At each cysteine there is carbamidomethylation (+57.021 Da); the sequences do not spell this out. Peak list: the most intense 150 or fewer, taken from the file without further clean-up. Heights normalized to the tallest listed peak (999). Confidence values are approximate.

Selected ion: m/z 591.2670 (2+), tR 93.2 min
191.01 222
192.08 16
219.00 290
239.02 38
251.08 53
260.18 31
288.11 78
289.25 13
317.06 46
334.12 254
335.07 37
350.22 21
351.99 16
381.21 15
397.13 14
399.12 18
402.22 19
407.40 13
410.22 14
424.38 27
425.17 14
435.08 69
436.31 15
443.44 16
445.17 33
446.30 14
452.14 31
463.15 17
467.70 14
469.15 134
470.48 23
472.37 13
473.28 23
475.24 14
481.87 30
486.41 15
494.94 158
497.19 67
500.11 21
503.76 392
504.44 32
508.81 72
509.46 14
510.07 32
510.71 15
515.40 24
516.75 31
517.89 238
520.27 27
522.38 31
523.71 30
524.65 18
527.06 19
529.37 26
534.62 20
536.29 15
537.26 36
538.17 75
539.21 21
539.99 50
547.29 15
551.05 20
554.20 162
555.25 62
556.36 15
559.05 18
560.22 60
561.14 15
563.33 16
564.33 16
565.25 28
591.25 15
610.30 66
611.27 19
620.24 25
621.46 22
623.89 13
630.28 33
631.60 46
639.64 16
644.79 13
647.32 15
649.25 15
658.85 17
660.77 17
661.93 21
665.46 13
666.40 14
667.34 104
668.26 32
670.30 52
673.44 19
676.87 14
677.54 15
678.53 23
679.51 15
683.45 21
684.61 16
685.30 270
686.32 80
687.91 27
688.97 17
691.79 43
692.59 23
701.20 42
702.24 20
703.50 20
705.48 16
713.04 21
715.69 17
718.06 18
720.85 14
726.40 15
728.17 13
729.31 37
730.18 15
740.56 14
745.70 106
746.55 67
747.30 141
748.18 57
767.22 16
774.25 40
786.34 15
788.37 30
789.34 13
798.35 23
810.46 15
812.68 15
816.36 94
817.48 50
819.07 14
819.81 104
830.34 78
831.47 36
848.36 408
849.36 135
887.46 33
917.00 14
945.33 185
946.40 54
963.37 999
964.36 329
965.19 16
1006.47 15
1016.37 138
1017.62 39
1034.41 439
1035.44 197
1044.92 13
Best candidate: FADYLHTWE (0.95)
Modified residues: none
Formula: C57H72N12O16
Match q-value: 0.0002
Taxon: Schizosaccharomyces pombe
Stretches of unproven order: T7-E9
Identified fragments:
| m/z | ion |
|---|---|
| 963.37 | y(7) |
| 1034.41 | y(8) |
| 848.36 | y(6) |
| 964.36 | y(7) 13C |
| 219.00 | b(2) |
| 685.30 | y(5) |
| 334.12 | y(2) or b(3) |
| 517.89 | y(8)(2+) or b(8)(2+) |
| 191.01 | a(2) |
| 1035.44 | y(8) 13C |
| 945.33 | y(7)-H2O |
| 554.20 | y(4)-H2O |
| 747.30 | b(6) |
| 1016.37 | y(8)-H2O or b(8)-H2O |
| 849.36 | y(6) 13C |
| 469.15 | a(4) |
| 667.34 | y(5)-H2O |
| 686.32 | y(5) 13C |
| 435.08 | y(3) |
| 497.19 | b(4) |
| 610.30 | b(5) |
| 555.25 | y(4)-H2O 13C |
| 748.18 | b(6) 13C |
| 946.40 | y(7)-H2O 13C |
| 729.31 | b(6)-H2O |
| 668.26 | y(5)-H2O 13C |
| 611.27 | b(5) 13C |
| 730.18 | b(6)-H2O 13C |

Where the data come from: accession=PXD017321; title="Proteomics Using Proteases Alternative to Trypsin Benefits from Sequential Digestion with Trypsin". Species sampled: Schizosaccharomyces pombe OY26. Conditions of this sample: strain: oy26; material: whole cell lysate; extract: in-gel digest with GluC. The protein sample was treated with Glu-C for digestion. Fragmentation was carried out by CID, with LTQ Orbitrap Elite as the instrument. Fragment m/z values are accurate only to about 0.5.